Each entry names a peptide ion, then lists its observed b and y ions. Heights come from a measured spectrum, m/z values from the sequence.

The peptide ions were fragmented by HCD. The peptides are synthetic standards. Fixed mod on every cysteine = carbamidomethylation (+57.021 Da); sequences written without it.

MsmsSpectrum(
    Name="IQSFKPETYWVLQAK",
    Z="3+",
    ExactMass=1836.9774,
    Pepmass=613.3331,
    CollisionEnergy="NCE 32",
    data=[(147.113, 13, "y1"), (218.150, 29, "y2"), (242.150, 68, "b2"), (329.182, 20, "b3"), (346.208, 24, "y3"), (372.724, 6, "y6++"), (459.293, 57, "y4"), (558.361, 59, "y5"), (604.345, 2, "b5"), (617.827, 10, "y10++"), (681.874, 26, "y11++"), (690.353, 7, "b11++"), (744.440, 52, "y6"), (755.409, 4, "y12++"), (798.925, 30, "y13++"), (830.441, 4, "b7"), (846.443, 3, "b14++"), (862.954, 14, "y14++"), (907.504, 15, "y7"), (931.488, 7, "b8"), (1008.551, 11, "y8"), (1094.552, 11, "b9"), (1137.594, 5, "y9"), (1234.647, 100, "y10"), (1379.699, 2, "b11")]
)

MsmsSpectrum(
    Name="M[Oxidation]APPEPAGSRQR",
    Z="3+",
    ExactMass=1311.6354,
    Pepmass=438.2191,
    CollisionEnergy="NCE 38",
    data=[(175.119, 9, "y1"), (219.080, 10, "b2"), (303.178, 3, "y2"), (316.133, 2, "b3"), (337.688, 2, "y6++"), (386.215, 100, "y7++"), (450.736, 13, "y8++"), (499.262, 91, "y9++"), (547.789, 38, "y10++"), (583.307, 3, "y11++"), (603.332, 3, "y5"), (674.369, 3, "y6"), (771.422, 25, "y7"), (900.465, 4, "y8"), (997.517, 7, "y9")]
)

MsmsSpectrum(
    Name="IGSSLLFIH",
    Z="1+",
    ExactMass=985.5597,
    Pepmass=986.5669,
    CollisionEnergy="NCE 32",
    data=[(156.077, 100, "y1"), (269.161, 35, "y2"), (345.177, 23, "b4"), (416.229, 38, "y3"), (458.261, 39, "b5"), (529.313, 14, "y4"), (571.345, 15, "b6"), (718.413, 23, "b7")]
)

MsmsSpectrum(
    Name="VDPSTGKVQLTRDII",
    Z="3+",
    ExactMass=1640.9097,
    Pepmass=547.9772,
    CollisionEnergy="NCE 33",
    data=[(132.102, 6, "y1"), (215.103, 31, "b2"), (516.314, 5, "y4"), (543.338, 6, "y9++"), (571.848, 15, "y10++"), (617.362, 19, "y5"), (622.372, 40, "y11++"), (665.888, 100, "y12++"), (714.414, 89, "y13++"), (730.446, 19, "y6"), (771.928, 8, "y14++"), (858.504, 24, "y7"), (957.573, 24, "y8"), (1085.668, 2, "y9"), (1142.689, 5, "y10"), (1243.737, 3, "y11")]
)

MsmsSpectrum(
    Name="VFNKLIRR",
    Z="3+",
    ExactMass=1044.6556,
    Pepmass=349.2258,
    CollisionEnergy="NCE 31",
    data=[(175.119, 22, "y1"), (247.144, 1, "b2"), (279.198, 1, "y4++"), (331.220, 2, "y2"), (343.245, 9, "y5++"), (400.267, 42, "y6++"), (444.304, 3, "y3"), (473.801, 100, "y7++"), (557.388, 4, "y4"), (685.483, 1, "y5")]
)